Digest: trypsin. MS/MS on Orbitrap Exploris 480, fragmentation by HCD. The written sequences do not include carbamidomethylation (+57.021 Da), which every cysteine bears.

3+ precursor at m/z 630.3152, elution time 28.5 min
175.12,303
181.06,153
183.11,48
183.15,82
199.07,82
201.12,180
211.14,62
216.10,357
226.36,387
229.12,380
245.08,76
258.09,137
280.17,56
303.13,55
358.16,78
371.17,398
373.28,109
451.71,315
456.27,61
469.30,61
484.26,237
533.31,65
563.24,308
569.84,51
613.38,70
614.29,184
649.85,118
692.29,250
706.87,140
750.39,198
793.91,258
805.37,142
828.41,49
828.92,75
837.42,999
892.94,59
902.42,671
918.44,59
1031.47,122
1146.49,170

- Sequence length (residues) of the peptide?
  Number of residues: 17.

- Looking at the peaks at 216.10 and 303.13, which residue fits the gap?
  The residue matching the gap of 87.03 is serine (S), residue mass 87.03.

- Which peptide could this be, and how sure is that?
  SQSSSNCSNPISVPLRR
Probability: 0.99

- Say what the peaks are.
  y1 175.12
y8++ 469.30
y10++ 569.84
y11++ 649.85
y12++ 706.87
y13++ 750.39
y14++ 793.91
y15++ 837.42
b2 216.10
b3 303.13
y15-H2O++ 828.41
y16-NH3++ 892.94
b2-NH3 199.07
y15-H2O++ 13C 828.92
Looks chimeric with: IDEPLEGSEDR, charge 2, m/z 630.29; its peaks: b2 229.12, b3 358.16, y5 563.24, y6 692.29, y7 805.37, y8 902.42, y9 1031.47, y10 1146.49